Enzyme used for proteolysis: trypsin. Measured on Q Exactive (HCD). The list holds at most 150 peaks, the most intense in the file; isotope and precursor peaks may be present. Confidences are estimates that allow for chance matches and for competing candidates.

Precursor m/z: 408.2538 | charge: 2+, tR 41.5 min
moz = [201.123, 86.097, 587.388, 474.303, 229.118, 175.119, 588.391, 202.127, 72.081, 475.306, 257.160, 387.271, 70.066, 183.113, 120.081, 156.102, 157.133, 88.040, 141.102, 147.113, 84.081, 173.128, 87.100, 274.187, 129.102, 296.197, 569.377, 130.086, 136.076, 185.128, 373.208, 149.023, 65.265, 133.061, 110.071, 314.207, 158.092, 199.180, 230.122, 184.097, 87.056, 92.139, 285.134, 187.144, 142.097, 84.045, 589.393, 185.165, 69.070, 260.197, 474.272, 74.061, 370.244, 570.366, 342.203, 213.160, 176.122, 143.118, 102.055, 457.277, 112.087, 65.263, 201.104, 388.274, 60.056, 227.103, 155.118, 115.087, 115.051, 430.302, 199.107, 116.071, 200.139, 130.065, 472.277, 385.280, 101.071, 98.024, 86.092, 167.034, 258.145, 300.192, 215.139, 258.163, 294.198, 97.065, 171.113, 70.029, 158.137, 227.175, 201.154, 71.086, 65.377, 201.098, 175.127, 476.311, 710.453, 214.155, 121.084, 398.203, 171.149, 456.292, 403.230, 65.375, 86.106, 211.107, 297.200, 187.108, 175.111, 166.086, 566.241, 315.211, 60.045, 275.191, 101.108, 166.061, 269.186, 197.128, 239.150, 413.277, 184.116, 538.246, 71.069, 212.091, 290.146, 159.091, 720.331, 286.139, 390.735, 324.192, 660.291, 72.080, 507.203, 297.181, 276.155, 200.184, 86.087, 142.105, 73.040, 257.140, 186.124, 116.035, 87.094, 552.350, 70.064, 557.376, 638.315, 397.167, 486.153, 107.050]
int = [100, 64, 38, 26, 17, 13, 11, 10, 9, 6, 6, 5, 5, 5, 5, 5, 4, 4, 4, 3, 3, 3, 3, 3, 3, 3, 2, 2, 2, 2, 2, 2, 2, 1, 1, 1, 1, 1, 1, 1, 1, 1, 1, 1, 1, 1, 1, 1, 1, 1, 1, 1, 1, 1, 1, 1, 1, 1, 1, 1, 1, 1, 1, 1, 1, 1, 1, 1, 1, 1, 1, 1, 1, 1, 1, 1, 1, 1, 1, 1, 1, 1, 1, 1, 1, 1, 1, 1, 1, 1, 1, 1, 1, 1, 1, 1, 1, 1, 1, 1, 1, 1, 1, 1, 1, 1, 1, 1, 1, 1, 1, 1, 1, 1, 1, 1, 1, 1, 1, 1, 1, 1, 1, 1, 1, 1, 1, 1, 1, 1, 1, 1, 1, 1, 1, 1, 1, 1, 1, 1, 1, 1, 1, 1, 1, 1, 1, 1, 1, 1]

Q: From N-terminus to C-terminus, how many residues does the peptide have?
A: 7 residues in total.

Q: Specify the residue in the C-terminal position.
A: Arginine (R)

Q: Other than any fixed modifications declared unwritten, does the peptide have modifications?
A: The answer is no.

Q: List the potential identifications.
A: DILSIVR, 0.98

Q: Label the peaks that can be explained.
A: [(60.045, "immonium S"), (72.081, "immonium V"), (86.097, "immonium L/I"), (88.040, "a1"), (112.087, "immonium R-NH3"), (158.092, "y1-NH3"), (175.119, "y1"), (176.122, "y1 M+1"), (185.165, "int IV-CO"), (199.180, "int IL-CO"), (200.184, "int IL-CO M+1"), (201.123, "a2"), (202.127, "a2 M+1"), (211.107, "b2-H2O"), (213.160, "int IV"), (227.175, "int IL"), (229.118, "b2"), (230.122, "b2 M+1"), (257.160, "y2-NH3"), (258.163, "y2-NH3 M+1"), (274.187, "y2"), (275.191, "y2 M+1"), (294.198, "y5++"), (300.192, "int SIV"), (314.207, "a3"), (315.211, "a3 M+1"), (324.192, "b3-H2O"), (342.203, "b3"), (370.244, "y3-NH3"), (387.271, "y3"), (388.274, "y3 M+1"), (413.277, "int LSIV"), (456.292, "y4-H2O"), (457.277, "y4-NH3"), (474.303, "y4"), (475.306, "y4 M+1"), (476.311, "y4 M+2"), (569.377, "y5-H2O"), (570.366, "y5-NH3"), (587.388, "y5"), (588.391, "y5 M+1"), (589.393, "y5 M+2")]

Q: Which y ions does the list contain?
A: y1, y2, y3, y4 and y5.

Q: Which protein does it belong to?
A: SpoVR family protein (Cthe_1203, A3DEQ6, Acetivibrio thermocellus), residues 240 to 246.

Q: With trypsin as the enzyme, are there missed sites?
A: Zero.

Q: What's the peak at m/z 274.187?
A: The ion y2 gives the peak at m/z 274.187; it corresponds to the last 2 residues (VR), charge 1+.